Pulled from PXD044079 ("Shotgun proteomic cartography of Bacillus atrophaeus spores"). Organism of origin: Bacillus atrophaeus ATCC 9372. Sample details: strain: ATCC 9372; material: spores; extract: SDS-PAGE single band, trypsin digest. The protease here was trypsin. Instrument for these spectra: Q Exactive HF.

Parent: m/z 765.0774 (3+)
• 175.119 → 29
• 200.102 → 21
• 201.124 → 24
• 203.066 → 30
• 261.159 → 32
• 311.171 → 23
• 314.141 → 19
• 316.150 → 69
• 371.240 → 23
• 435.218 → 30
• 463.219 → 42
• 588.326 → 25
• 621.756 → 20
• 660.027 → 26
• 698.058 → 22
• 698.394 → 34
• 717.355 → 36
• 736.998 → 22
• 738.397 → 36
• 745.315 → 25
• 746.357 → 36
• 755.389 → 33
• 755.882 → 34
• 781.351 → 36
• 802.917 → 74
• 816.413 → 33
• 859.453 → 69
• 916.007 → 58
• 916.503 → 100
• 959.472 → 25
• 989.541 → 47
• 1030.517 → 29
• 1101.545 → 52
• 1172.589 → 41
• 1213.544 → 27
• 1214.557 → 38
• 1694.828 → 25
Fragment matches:
  203.066 b2
  316.150 b3
  463.219 b4
  588.326 y10++
  660.027 y17+++
  738.397 y13++
  802.917 y14++
  859.453 y15++
  916.007 y16++
  916.503 y16++ M+1
  989.541 y17++
  1101.545 b10-NH3
Peptide call: SDIFLIEKGDVVEFRGQNVK
Posterior probability: 0.90
Chemical formula: C103H165N27O32
Theoretical neutral mass: 2292.2114 Da
Mass error: -0.4 ppm
Bonds covered: 7 of 19
Species: Bacillus atrophaeus
Neutral mass: 2292.210 Da
Order taken from the database: S1-D2, K8-D10, V11-K20